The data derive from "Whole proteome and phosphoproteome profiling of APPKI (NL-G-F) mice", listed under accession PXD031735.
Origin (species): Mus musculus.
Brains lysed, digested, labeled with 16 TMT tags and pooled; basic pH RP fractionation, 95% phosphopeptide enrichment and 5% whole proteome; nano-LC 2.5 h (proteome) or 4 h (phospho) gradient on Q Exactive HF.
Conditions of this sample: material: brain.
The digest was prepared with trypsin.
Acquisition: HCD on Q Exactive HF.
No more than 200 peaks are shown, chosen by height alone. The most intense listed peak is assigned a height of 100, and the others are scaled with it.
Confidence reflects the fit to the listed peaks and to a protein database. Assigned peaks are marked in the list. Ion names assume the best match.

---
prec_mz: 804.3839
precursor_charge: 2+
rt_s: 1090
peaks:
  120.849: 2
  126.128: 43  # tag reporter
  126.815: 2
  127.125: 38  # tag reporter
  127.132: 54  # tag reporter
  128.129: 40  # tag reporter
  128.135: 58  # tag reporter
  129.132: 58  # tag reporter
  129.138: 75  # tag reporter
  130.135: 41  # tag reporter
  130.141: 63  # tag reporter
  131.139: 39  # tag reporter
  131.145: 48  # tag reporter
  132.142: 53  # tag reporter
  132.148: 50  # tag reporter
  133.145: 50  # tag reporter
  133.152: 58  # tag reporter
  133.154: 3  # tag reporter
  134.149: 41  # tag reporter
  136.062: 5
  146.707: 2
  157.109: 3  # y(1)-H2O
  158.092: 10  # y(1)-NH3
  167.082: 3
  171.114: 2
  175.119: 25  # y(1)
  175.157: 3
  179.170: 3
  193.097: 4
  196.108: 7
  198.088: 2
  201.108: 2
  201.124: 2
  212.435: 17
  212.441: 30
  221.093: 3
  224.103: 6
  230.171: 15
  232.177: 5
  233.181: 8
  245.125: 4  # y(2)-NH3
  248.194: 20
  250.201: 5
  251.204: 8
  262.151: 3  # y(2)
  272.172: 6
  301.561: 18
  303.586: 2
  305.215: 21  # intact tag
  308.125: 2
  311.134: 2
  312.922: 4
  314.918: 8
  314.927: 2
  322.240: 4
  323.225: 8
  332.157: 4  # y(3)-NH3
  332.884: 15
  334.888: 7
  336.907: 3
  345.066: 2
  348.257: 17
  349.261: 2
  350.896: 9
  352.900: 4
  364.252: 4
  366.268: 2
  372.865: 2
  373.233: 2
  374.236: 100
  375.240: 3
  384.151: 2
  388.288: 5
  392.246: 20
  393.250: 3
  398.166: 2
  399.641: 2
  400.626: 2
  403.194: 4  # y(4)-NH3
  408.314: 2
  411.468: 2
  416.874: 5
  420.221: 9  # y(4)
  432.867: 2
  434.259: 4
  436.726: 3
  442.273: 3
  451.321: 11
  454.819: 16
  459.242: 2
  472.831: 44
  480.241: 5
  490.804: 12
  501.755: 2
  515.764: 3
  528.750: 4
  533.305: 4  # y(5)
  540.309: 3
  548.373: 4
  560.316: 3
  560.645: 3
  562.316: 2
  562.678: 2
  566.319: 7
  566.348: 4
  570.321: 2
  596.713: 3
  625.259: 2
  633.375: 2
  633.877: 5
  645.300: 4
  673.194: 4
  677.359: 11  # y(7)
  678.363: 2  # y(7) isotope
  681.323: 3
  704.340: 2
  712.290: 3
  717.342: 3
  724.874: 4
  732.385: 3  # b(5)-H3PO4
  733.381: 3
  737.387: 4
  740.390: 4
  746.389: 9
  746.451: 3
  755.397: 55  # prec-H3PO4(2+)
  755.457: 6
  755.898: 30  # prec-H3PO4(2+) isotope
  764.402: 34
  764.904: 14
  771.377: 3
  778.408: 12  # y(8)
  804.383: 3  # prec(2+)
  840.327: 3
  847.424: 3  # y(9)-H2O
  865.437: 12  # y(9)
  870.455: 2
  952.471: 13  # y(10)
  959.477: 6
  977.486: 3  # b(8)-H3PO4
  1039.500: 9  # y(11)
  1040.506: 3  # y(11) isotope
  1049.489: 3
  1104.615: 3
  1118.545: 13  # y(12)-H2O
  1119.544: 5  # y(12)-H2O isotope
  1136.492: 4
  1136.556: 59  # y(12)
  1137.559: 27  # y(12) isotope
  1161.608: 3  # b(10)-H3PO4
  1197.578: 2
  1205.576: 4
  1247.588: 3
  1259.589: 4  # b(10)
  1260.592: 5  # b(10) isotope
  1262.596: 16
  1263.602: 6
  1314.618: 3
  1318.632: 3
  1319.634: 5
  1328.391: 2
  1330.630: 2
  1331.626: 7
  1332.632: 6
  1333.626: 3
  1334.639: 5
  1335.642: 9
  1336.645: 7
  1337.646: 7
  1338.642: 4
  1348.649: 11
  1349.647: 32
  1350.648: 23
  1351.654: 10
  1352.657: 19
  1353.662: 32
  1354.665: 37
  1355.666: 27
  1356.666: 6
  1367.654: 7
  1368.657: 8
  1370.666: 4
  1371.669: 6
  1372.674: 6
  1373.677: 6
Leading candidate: (tmtpro)-S(ph)PSSSTGSIASSR (prob. 0.99)
Elemental formula: C55[13C]7H108N17[15N]2O28P
Precursor error: +0.5 ppm
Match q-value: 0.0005
Measured neutral mass: 1606.753 Da